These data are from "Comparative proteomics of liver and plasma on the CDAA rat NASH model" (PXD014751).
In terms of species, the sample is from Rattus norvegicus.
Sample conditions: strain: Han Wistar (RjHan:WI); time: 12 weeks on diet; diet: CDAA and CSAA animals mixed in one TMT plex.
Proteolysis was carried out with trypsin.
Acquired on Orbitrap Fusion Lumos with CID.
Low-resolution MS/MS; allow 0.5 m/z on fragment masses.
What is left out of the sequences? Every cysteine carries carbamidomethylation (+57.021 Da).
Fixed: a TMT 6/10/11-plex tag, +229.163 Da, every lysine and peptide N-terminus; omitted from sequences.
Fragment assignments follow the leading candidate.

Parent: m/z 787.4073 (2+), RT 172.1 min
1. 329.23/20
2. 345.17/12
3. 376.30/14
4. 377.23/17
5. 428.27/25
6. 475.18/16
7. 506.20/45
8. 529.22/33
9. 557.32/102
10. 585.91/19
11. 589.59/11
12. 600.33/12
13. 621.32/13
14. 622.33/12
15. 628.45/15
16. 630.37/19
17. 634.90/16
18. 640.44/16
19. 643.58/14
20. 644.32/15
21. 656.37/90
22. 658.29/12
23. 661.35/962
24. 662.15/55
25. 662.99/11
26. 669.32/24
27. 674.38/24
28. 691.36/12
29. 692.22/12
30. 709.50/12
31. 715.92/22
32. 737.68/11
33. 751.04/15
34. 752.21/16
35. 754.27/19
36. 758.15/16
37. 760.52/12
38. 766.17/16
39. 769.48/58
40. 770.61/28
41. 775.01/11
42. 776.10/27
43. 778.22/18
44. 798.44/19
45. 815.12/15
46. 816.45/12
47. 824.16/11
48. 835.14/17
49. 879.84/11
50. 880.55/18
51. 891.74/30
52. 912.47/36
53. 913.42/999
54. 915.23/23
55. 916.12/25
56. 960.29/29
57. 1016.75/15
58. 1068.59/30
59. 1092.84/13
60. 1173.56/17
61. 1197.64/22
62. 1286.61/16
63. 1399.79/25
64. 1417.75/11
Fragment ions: b(2) at 506.20, y(5) at 661.35, b(3) at 669.32, b(5) at 913.42, y(8) at 1068.59, y(9) at 1197.64, b(9) at 1399.79
Possible sequences:
- FEYEDPYLIR	very high, 99%
Theoretical neutral mass: 1572.8027 Da
Matched intensity: 63%
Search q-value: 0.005
Neutral mass: 1572.800 Da
Residues whose order the peaks leave open: E4-D5, P6-I9